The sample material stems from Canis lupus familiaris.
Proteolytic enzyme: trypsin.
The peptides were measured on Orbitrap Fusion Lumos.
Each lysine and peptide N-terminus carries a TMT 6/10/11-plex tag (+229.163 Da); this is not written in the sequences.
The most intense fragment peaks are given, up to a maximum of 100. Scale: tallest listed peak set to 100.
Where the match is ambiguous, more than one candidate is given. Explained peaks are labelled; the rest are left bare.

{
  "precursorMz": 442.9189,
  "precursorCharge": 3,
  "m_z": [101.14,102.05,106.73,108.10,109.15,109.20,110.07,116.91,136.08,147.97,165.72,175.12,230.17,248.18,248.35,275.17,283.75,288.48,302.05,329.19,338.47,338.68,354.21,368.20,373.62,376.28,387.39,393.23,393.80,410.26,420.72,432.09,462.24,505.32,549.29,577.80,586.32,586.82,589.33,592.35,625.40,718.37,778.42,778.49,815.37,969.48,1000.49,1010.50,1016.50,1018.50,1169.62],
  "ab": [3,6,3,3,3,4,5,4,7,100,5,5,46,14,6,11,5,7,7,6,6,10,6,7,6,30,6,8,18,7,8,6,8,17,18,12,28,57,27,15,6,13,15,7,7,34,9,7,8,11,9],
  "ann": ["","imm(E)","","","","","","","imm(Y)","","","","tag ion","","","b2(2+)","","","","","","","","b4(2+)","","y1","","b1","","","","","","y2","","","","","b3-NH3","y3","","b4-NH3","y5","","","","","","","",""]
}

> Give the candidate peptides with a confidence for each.
YRGESEK
How sure: fairly high
Could also be: none

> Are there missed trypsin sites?
After R2; 1 in total.

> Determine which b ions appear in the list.
b1, b2 and b4.

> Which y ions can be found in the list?
y1, y2, y3 and y5.

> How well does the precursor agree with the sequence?
With a calculated m/z of 442.9188, the error comes to +0.3 ppm.